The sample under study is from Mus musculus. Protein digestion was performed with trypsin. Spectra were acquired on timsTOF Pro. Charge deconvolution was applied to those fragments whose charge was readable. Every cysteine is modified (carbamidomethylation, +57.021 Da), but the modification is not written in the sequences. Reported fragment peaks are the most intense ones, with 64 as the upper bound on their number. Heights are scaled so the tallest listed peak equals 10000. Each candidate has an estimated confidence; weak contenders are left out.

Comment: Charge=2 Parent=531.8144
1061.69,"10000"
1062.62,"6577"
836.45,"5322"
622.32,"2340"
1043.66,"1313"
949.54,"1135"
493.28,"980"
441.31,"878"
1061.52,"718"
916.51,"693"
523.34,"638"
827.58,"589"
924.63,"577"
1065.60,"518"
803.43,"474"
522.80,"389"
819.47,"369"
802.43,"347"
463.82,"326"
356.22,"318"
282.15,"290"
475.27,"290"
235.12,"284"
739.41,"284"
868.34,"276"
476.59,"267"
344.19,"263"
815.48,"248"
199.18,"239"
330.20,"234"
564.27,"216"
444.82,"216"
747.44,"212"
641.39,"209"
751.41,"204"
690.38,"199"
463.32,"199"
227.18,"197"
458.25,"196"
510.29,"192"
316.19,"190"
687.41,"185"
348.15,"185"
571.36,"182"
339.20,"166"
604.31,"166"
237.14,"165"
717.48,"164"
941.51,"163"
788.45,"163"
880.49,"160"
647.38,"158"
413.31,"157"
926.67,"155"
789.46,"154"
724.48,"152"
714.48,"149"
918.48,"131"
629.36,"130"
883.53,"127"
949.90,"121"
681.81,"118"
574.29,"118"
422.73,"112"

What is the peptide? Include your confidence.
#1 LLK[hydroxyisobutyryl]EAFQK (prob. 0.90)

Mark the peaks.
493.28 y4
622.32 y5
836.45 y6
949.54 y7
475.27 y7 2+
441.31 b3
641.39 b5
788.45 b6
916.51 b7
604.31 y5-H2O
199.18 a2
413.31 a3
522.80 prec-H2O 2+
1062.62 prec
348.15 internal EAF

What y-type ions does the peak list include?
y4, y5, y6 and y7.

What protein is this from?
Aldose reductase-related protein 2 (Akr1b8, P45377), residues 88 to 95.